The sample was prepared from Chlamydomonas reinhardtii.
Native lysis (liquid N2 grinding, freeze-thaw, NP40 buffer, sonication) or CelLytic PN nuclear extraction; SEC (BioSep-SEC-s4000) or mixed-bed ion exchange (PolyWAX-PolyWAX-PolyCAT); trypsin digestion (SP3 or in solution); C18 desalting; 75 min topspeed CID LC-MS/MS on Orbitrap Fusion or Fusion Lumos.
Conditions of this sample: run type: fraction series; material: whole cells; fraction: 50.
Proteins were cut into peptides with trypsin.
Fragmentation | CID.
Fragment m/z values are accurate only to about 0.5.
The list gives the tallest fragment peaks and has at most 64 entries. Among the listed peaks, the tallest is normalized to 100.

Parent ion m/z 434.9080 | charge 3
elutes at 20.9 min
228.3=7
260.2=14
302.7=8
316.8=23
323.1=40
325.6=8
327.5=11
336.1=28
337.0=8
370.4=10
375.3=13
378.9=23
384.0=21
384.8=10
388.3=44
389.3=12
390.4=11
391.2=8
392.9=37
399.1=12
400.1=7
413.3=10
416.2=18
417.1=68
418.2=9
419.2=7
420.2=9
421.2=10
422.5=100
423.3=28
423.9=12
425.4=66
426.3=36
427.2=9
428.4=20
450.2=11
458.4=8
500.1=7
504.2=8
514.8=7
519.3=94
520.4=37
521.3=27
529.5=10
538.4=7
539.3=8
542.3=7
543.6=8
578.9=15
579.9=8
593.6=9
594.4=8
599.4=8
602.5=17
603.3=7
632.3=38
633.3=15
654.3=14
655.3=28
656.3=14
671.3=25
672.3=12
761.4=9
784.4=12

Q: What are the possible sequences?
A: {"VKGEQELMIQK": "99%"}

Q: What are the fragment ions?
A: b(2) 228.3, y(5)²⁺ 316.8, b(6)²⁺ 336.1, y(3) 388.3, y(3) isotope 389.3, b(7)²⁺ 392.9, b(8)²⁺ 458.4, b(9)²⁺ 514.8, y(4) 519.3, y(4) isotope 520.4, y(9)²⁺ 538.4, b(5) 542.3, b(10)²⁺ 578.9, y(10)²⁺ 602.5, y(5) 632.3, y(5) isotope 633.3, b(6) 671.3, b(6) isotope 672.3, y(6) 761.4, b(7) 784.4